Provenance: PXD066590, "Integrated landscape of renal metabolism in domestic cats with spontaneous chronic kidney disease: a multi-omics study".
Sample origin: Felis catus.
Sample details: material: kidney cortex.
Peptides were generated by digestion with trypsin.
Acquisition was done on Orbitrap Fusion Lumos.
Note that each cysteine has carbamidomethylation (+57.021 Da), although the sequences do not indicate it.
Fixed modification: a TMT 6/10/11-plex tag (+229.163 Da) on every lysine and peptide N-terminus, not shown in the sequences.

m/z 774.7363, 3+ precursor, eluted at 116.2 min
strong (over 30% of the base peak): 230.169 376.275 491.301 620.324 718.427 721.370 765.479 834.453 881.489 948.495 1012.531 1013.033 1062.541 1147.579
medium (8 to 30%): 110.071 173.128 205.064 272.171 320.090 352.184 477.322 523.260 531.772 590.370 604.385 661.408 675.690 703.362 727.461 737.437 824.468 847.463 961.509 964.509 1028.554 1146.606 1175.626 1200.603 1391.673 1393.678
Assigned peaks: y1 +K (376.275); y2 +D (491.301); y3 +I (604.385); y4 +G (661.408); y5 +G (718.427); y6 +E (847.463); y7 +N (961.509); y9 +GE (1147.579); b3 +FNE (620.324); b4 +T (721.370); b5 +L (834.453); b6 +N (948.495); b7 +N (1062.541); b8 +I (1175.626); b4-18 (703.362); tag ion (230.169)
Hits:
1. FNETLNNIGENEGGIDK, confident, 99%
Mods: only the fixed ones | Chemical formula: C94[13C]8H162N24[15N]2O35 | Error: -1.5 ppm | Intensity explained: 58% | Backbone bonds with an ion: 13 of 16 | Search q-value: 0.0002 | Source protein: 1,4-alpha-glucan-branching enzyme (GBE1, Q6T308) | Location: 49-65 | Protein's organism: Felis catus